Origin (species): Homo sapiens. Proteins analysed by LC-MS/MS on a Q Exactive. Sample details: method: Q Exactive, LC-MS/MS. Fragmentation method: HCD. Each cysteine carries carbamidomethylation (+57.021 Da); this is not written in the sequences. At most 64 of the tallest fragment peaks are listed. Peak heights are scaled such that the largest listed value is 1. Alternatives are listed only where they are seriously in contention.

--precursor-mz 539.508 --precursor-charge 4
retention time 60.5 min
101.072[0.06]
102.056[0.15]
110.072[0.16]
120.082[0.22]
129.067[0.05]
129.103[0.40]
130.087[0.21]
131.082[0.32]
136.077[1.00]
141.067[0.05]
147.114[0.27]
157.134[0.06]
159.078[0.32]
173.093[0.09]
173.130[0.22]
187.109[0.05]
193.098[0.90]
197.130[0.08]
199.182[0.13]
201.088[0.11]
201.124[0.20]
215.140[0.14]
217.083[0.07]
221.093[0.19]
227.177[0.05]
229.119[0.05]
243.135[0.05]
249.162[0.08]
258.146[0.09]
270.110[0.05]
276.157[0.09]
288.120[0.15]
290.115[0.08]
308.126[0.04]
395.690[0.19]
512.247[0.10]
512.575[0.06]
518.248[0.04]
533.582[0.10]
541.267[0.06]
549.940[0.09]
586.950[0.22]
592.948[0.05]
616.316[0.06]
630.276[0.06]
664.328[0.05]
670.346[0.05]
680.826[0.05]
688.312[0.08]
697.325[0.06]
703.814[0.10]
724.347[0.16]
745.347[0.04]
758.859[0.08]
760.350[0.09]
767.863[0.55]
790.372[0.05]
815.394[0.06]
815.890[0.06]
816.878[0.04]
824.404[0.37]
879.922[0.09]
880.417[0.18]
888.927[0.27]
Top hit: GYSAELSSEGIRDDRNEEK
Probability: 0.99
Molecular formula: C87H139N27O37; Theoretical neutral mass: 2153.9825 Da; Intensity explained: 78%; Bond coverage: 10 of 18; Species: Homo sapiens; Stretches of unproven order: G1-Y2, E9-D13, D14-E17
Matched peaks: 136.077 immonium Y, 193.098 a2, 767.863 y13^2+, 129.103 y1-H2O, 824.404 y14^2+, 159.078 int SA, 131.082 int SA-CO, 147.114 y1, 888.927 y15^2+, 173.130 int LS-CO, 130.087 y1-NH3, 201.124 int LS, 395.690 y6^2+, 221.093 b2, 880.417 y15-NH3^2+, 724.347 y12^2+, 102.056 immonium E, 288.120 int SAE, 215.140 int EL-CO, 201.088 int AE, 512.247 y13^3+, 549.940 y14^3+, 879.922 y15-H2O^2+, 173.093 int AE-CO, 258.146 y2-H2O, 276.157 y2, 290.115 b3-H2O, 758.859 y13-H2O^2+, 217.083 int SE, 815.890 y14-NH3^2+, 815.394 y14-H2O^2+, 270.110 int SAE-H2O, 592.948 y15^3+, 680.826 y11^2+, 243.135 int EL, 141.067 int SA-H2O, 790.372 y6, 308.126 b3